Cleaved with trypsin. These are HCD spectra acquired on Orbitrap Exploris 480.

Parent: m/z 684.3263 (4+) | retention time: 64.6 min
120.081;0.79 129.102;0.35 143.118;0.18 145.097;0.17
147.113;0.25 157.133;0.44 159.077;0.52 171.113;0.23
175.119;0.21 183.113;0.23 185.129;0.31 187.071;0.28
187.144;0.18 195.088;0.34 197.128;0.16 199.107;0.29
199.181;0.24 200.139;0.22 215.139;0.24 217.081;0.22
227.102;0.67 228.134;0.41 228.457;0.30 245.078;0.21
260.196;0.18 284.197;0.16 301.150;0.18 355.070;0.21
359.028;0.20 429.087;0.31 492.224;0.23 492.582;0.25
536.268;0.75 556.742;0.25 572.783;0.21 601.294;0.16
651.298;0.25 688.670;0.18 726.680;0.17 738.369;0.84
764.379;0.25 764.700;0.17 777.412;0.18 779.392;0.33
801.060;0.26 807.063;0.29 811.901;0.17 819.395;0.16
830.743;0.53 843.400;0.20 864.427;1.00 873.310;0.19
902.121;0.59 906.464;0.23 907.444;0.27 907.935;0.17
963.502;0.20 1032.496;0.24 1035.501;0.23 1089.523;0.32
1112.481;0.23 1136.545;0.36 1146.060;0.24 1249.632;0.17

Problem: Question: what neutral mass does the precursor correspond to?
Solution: The calculation (m/z − 1.00728) × 4 returns 2733.276 Da.

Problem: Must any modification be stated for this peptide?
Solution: No, none to report.

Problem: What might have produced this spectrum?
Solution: GHKLTDSEDEFPEITEEMEKEIK
Confidence: 0.99
Could also be: none close

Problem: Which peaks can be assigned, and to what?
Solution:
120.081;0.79[Imm-F] 129.102;0.35[y1-H2O] 143.118;0.18[none] 145.097;0.17[none]
147.113;0.25[y1] 157.133;0.44[none] 159.077;0.52[none] 171.113;0.23[none]
175.119;0.21[none] 183.113;0.23[none] 185.129;0.31[none] 187.071;0.28[none]
187.144;0.18[none] 195.088;0.34[b2] 197.128;0.16[none] 199.107;0.29[none]
199.181;0.24[none] 200.139;0.22[none] 215.139;0.24[none] 217.081;0.22[none]
227.102;0.67[none] 228.134;0.41[none] 228.457;0.30[none] 245.078;0.21[none]
260.196;0.18[y2] 284.197;0.16[none] 301.150;0.18[none] 355.070;0.21[none]
359.028;0.20[none] 429.087;0.31[none] 492.224;0.23[b9^2] 492.582;0.25[y12^3]
536.268;0.75[none] 556.742;0.25[b10^2] 572.783;0.21[none] 601.294;0.16[none]
651.298;0.25[none] 688.670;0.18[none] 726.680;0.17[none] 738.369;0.84[y12^2]
764.379;0.25[none] 764.700;0.17[none] 777.412;0.18[y6] 779.392;0.33[none]
801.060;0.26[none] 807.063;0.29[none] 811.901;0.17[y13^2] 819.395;0.16[none]
830.743;0.53[none] 843.400;0.20[none] 864.427;1.00[none] 873.310;0.19[none]
902.121;0.59[none] 906.464;0.23[y7] 907.444;0.27[none] 907.935;0.17[none]
963.502;0.20[none] 1032.496;0.24[none] 1035.501;0.23[y8] 1089.523;0.32[none]
1112.481;0.23[b10] 1136.545;0.36[y9] 1146.060;0.24[none] 1249.632;0.17[y10]

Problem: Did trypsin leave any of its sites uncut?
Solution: 2 missed, following K3 and K20.

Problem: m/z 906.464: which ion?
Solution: m/z 906.464 corresponds to y7, i.e. the last 7 residues (EMEKEIK), charge 1+.